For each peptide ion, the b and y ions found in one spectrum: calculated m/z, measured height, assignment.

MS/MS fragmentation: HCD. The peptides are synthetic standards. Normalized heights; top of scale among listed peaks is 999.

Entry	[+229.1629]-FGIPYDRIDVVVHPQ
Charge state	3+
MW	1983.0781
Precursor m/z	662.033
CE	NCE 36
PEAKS
147.076;180 (y1)
244.129;999 (y2)
377.239;30 (b1)
381.188;30 (y3)
434.260;50 (b2)
531.806;20 (y9++)
539.798;20 (b7++)
547.344;130 (b3)
653.853;200 (b9++)
703.388;130 (b10++)
752.922;290 (b11++)
793.420;10 (y7)
802.456;260 (b12++)
870.985;80 (b13++)
922.487;20 (b6)
1306.699;10 (b9)
1504.836;20 (b11)
1603.905;30 (b12)

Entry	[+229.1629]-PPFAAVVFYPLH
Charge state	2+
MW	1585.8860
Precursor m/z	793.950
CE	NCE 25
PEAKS
156.077;709 (y1)
366.214;999 (y3)
529.277;150 (y4)
642.381;60 (b4)
676.345;80 (y5)
713.418;90 (b5)
775.414;50 (y6)
812.487;240 (b6)
911.555;260 (b7)
1058.624;390 (b8)
1221.687;819 (b9)
1431.824;330 (b11)

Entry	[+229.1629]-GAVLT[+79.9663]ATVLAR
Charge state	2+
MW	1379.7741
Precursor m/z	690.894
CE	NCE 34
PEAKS
175.119;999 (y1)
246.156;160 (y2)
287.192;170 (b1)
358.229;460 (b2)
359.240;300 (y3)
457.297;659 (b3)
458.309;230 (y4)
559.356;180 (y5)
570.381;470 (b4)
630.393;829 (y6)
1206.670;60 (b10)

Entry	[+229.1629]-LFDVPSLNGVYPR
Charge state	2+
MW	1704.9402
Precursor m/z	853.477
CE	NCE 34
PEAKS
175.119;40 (y1)
272.172;110 (y2)
343.254;410 (b1)
435.235;50 (y3)
490.323;130 (b2)
591.325;50 (y5)
605.350;999 (b3)
704.418;300 (b4)
801.471;10 (b5)
818.452;20 (y7)
888.503;30 (b6)
905.484;20 (y8)
1001.587;20 (b7)
1002.537;340 (y9)
1101.605;390 (y10)
1115.630;20 (b8)
1172.651;40 (b9)
1216.632;70 (y11)
1271.720;40 (b10)
1363.700;140 (y12)
1434.783;30 (b11)

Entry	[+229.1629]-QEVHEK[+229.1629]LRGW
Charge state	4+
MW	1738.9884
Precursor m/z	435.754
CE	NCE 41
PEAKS
205.097;40 (y1)
262.119;30 (y2)
358.229;669 (b1)
362.203;30 (b4++)
385.559;60 (y7+++)
403.905;10 (b6+++)
418.220;30 (y3)
426.724;20 (b5++)
444.784;110 (y5++)
487.271;999 (b2)
509.306;290 (y6++)
531.304;50 (y4)
577.835;170 (y7++)
586.340;240 (b3)
627.369;10 (y8++)
691.891;20 (y9++)
723.399;10 (b4)
1017.604;20 (y6)

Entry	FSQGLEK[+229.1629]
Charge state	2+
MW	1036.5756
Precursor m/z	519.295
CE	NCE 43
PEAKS
235.108;70 (b2)
376.276;949 (y1)
420.188;40 (b4)
505.318;999 (y2)
618.402;240 (y3)
675.424;789 (y4)
803.482;50 (y5)
890.514;20 (y6)

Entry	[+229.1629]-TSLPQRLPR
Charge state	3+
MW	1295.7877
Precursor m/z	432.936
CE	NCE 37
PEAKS
175.119;679 (y1)
271.182;100 (y4++)
272.172;170 (y2)
331.218;140 (b1)
383.738;110 (y6++)
385.256;140 (y3)
418.250;999 (b2)
440.280;50 (y7++)
456.777;190 (b6++)
483.796;110 (y8++)
513.319;120 (b7++)
531.334;609 (b3)
541.357;10 (y4)
561.845;70 (b8++)
756.445;40 (b5)
766.468;70 (y6)
966.584;20 (y8)

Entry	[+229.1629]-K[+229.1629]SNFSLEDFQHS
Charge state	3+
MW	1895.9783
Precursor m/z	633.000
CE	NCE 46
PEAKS
106.050;10 (y1)
243.109;470 (y2)
294.218;140 (b1++)
337.734;130 (b2++)
394.755;699 (b3++)
468.289;500 (b4++)
511.805;999 (b5++)
568.347;190 (b6++)
587.428;140 (b1)
632.869;160 (b7++)
674.460;30 (b2)
690.382;360 (b8++)
788.503;100 (b3)
935.571;40 (b4)
1022.604;50 (b5)
1379.757;30 (b8)

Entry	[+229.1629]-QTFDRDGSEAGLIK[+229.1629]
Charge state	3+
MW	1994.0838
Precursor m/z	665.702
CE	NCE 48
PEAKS
120.081;390 (imm F)
330.236;440 (y4++)
358.229;749 (b1)
376.276;999 (y1)
439.240;40 (b5++)
459.276;480 (b2)
489.360;440 (y2)
496.754;50 (b6++)
525.264;20 (b7++)
602.444;70 (y3)
606.345;170 (b3)
633.302;100 (b9++)
637.867;20 (y10++)
659.465;150 (y4)
668.820;30 (b10++)
697.331;80 (b11++)
721.372;400 (b4)
730.502;90 (y5)
877.473;20 (b5)
992.500;20 (b6)
1118.625;50 (y9)

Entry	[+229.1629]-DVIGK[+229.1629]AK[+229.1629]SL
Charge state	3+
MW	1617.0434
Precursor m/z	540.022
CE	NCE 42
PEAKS
345.197;999 (b1)
444.266;579 (b2)
486.318;150 (b5++)
502.847;40 (y5++)
521.837;100 (b6++)
531.358;310 (y6++)
557.350;290 (b3)
576.392;170 (y3)
587.900;230 (y7++)
614.371;110 (b4)
637.434;340 (y8++)
647.429;260 (y4)
1061.708;80 (y6)

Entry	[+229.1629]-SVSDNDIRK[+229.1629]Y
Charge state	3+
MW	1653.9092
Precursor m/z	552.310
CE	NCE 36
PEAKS
182.081;20 (y1)
317.202;50 (b1)
348.224;20 (y3++)
404.766;999 (y4++)
416.271;50 (b2)
503.303;30 (b3)
519.301;160 (y6++)
539.339;110 (y2)
558.796;20 (b8++)
618.330;210 (b4)
620.330;20 (y8++)
669.864;30 (y9++)
732.373;50 (b5)
847.399;549 (b6)